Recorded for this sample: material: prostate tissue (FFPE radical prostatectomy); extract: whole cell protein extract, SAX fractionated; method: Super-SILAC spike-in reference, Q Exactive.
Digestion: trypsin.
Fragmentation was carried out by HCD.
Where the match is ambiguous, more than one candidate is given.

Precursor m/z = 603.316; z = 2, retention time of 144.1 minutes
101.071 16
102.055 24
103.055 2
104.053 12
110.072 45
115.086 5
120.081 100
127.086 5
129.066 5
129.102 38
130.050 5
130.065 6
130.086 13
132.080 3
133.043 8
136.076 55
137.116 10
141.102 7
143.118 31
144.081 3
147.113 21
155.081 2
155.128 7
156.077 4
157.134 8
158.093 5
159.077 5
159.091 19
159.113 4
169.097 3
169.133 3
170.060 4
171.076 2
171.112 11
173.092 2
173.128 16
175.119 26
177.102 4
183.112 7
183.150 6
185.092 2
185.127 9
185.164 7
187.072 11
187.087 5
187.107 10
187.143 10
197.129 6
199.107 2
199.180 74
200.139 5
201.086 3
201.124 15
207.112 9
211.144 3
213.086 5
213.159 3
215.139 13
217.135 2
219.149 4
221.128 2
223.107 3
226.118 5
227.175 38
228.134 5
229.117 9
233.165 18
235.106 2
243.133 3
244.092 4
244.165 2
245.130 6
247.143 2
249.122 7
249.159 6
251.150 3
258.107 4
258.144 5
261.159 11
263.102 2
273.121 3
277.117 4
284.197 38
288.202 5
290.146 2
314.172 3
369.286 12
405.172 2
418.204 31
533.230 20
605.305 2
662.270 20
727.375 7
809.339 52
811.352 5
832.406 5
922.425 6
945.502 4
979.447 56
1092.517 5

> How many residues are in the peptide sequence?
10 residues long.

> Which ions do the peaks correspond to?
175.12	y1
290.15	y2
418.20	y3
533.23	y4
662.27	y5
809.34	y6
405.17	y6(2+)
922.43	y7
979.45	y8
227.18	b2
284.20	b3
158.09	y1-NH3
273.12	y2-NH3
199.18	a2
143.12	LG-CO internal
171.11	LG internal
233.17	IF-CO internal
244.09	N[Deamidated]Q internal
249.12	FE-CO internal
261.16	IF internal
277.12	FE internal
101.07	imm. Q
102.06	imm. E
120.08	imm. F

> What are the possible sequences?
LLGIFEN[Deamidated]QDR
Reliability: 95%

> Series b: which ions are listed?
b2 and b3.